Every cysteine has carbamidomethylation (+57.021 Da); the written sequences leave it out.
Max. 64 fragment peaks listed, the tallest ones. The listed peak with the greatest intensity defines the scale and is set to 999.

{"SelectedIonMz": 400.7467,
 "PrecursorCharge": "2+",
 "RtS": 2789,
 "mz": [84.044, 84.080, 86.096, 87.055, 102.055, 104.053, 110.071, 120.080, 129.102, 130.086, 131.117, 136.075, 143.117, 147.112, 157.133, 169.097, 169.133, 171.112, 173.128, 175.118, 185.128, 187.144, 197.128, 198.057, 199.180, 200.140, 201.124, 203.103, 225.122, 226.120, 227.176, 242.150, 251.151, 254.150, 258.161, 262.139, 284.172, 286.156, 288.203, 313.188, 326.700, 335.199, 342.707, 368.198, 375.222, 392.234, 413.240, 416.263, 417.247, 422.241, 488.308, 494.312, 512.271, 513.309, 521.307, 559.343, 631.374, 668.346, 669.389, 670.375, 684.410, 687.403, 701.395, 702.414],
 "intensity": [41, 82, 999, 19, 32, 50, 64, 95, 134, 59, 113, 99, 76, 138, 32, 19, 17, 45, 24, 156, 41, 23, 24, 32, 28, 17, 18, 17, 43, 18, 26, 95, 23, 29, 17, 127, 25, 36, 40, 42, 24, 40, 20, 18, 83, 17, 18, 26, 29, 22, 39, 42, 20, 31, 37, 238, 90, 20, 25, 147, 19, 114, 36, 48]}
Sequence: IQALLDK (98%)
Calculated monoisotopic mass: 799.4804 Da
Mass error: -1.9 ppm
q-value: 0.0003
Order taken from the database: none
Ions assigned: y1 (147.112) | y2 (262.139) | y3 (375.222) | y4 (488.308) | y5 (559.343) | y6 (687.403) | b2 (242.150) | b3 (313.188) | y1-H2O (129.102) | y1-NH3 (130.086) | y6-H2O (669.389) | y6-NH3 (670.375) | y6-H2O^2 (335.199) | b2-NH3 (225.122) | precursor-NH3^2 (392.234) | int AL-CO (157.133) | int AL (185.128) | int LL-CO (199.180) | int LL (227.176) | int ALLD (413.240) | imm. Q-NH3 (84.044) | imm. K-NH3 (84.080) | imm. L/I (86.096)

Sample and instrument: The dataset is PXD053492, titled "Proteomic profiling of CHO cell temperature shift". The sample was prepared from Cricetulus griseus. Experimental condition: strain: CHO-K1 (monoclonal antibody producing); material: cells; medium: SFM-II; treatment: temperature shift to 31 °C. The proteins underwent trypsin digestion. Fragmentation was carried out by HCD, with Orbitrap Eclipse as the instrument.